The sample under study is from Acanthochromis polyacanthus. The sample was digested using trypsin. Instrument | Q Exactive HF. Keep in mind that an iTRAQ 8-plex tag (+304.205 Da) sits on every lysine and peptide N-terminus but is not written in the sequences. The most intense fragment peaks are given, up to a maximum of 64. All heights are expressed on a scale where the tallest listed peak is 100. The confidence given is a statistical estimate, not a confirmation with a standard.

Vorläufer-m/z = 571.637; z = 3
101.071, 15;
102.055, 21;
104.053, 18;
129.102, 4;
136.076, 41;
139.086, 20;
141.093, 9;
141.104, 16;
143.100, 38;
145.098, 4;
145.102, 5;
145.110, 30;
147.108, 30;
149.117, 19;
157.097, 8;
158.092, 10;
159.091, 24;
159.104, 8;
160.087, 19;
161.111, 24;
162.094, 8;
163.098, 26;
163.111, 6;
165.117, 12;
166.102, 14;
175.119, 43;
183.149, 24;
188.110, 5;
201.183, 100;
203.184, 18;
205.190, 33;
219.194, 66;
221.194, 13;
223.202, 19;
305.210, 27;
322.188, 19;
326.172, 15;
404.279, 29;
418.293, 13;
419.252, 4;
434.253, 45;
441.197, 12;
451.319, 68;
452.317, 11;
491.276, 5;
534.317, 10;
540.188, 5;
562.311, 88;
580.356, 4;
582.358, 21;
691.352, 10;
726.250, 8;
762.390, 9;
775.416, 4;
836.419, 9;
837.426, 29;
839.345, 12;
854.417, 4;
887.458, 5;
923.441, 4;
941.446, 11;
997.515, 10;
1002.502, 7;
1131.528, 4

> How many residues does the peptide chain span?
9 residues.

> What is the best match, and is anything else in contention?
EQPLDDEMK (prob. 0.99)

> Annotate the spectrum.
562.311 b2, 451.319 y1, 434.253 b1, 305.210 cleaved tag, 102.055 imm(E), 582.358 y2, 104.053 imm(M), 101.071 imm(Q), 326.172 internal PLD, 441.197 internal PLDD, 941.446 y5, 534.317 a2, 1002.502 b6, 1131.528 b7, 923.441 y5-H2O

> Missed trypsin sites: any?
Zero.